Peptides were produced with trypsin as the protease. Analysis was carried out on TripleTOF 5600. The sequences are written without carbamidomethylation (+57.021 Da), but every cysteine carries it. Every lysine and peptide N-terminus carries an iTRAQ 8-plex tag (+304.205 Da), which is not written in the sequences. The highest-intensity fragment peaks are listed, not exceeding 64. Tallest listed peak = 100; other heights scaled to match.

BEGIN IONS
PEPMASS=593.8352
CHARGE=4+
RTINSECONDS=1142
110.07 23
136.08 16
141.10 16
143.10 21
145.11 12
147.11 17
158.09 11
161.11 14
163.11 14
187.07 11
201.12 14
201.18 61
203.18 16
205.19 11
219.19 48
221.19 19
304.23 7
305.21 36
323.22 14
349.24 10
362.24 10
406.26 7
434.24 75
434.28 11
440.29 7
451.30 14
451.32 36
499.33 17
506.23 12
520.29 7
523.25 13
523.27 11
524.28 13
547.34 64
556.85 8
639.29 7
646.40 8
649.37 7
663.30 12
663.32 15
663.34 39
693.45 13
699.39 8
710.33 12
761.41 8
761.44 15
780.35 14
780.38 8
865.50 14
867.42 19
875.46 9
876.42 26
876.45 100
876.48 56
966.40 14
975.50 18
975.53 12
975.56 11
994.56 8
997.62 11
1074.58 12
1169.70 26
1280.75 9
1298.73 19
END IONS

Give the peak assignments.
451.32 is y(1) +K, 499.33 is y(4) 2+ +GGK, 556.85 is y(5) 2+ +N(+0.98), 1169.70 is y(6) +G, 1298.73 is y(7) +E, 434.24 is b(1) +E, 547.34 is b(2) +L, 646.40 is b(3) +V, 761.44 is b(4) +D, 876.45 is b(5) +D, 975.53 is b(6) +V, 1074.58 is b(7) +V, 1280.75 is y(7)-H2O, 406.26 is a(1), 305.21 is cleaved tag

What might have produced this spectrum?
ELVDDVVEGN(+0.98)GGKK
Estimated probability: 98%

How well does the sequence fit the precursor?
Error in ppm: -10.4 (calculated m/z 593.8413).

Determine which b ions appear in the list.
b1, b2, b3, b4, b5, b6 and b7.

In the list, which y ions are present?
y1, y4, y5, y6 and y7.

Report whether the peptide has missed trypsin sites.
Uncut after K13; total 1.